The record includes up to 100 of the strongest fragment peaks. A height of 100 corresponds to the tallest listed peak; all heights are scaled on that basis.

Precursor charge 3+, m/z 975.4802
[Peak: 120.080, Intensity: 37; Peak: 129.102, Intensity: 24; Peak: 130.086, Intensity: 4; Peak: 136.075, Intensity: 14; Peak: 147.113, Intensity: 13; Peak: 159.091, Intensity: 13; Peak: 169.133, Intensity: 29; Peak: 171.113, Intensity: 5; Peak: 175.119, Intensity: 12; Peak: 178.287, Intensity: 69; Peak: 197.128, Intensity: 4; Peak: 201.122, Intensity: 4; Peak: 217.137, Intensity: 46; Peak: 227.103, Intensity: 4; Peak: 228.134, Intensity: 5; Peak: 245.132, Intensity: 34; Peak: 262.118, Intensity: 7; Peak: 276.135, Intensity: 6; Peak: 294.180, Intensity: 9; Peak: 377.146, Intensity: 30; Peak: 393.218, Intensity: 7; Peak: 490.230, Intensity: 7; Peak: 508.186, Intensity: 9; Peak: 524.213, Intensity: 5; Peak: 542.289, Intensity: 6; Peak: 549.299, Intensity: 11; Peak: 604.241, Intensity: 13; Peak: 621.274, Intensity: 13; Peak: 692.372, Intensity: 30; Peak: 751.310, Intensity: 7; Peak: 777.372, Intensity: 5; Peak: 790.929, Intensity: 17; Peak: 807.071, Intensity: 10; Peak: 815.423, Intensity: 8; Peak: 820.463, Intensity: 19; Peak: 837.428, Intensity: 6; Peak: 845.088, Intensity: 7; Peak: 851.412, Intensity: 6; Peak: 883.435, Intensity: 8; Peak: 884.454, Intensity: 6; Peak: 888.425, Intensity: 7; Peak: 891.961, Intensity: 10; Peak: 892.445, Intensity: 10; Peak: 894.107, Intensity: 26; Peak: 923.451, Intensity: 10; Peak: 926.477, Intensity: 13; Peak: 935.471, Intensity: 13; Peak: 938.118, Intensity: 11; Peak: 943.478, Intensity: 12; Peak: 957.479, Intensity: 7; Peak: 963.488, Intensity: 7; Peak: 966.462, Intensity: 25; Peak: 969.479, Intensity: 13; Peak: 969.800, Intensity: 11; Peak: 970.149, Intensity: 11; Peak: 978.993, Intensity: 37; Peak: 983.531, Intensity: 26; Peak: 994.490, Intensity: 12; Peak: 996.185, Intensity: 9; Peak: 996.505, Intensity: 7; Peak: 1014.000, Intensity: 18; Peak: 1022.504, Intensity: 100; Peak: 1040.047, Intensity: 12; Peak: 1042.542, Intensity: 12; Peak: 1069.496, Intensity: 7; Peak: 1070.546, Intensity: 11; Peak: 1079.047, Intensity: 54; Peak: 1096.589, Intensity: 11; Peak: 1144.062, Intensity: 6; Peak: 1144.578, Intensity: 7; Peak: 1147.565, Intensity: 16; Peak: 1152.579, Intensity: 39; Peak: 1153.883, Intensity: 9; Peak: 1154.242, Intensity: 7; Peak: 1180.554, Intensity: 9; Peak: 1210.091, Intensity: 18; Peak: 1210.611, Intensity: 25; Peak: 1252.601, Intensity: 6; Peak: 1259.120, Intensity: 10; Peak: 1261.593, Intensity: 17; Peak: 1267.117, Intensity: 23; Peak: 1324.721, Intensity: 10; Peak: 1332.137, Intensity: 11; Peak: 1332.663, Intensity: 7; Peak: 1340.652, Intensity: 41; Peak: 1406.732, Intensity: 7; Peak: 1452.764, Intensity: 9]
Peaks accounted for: y1 175.119, y3 393.218, y6 692.372, y7 820.463, y8 983.531, y12 1452.764, y13 2+ 790.929, y15 2+ 891.961, y16 2+ 935.471, y17 2+ 978.993, y18 2+ 1022.504, y19 2+ 1079.047, y20 2+ 1152.579, y21 2+ 1210.091, y22 2+ 1267.117, y23 2+ 1340.652, y23 3+ 894.107, b2 245.132, b5 621.274, y15-NH3 2+ 883.435, y16-H2O 2+ 926.477, y18-NH3 2+ 1014.000, y19-NH3 2+ 1070.546, y20-NH3 2+ 1144.062, y23-NH3 2+ 1332.137, b5-NH3 604.241, b6-NH3 751.310, a2 217.137, precursor-H2O 3+ 969.479, precursor-NH3 3+ 969.800, int. GL 171.113, int. LS 201.122, int. NL 228.134, int. FN 262.118, int. FND 377.146, int. NDFL 490.230, int. MFND 508.186, int. FNDF 524.213, imm F 120.080, imm Y 136.075
Match: LMFNDFLSSSSDKQNNLYKGLEAFR (99%)
Modified residues: none; Theoretical neutral mass: 2923.4174 Da; Backbone bonds with an ion: 16 of 24; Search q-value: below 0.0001; Protein match: Hydroxymethylglutaryl-CoA synthase, mitochondrial (Hmgcs2, P54869); Protein positions: 315-339; Protein's organism: Mus musculus

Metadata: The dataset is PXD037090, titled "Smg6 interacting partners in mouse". Derived from Mus musculus. The sample: material: chromatoid body from testis; genotype: Smg6 germ-cell conditional knockout (Ngn3-Cre); extract: DDX4 immunoprecipitation (chromatoid body isolation). The peptides result from digestion with trypsin. The spectra come from LTQ Orbitrap Elite, and fragmentation was by HCD.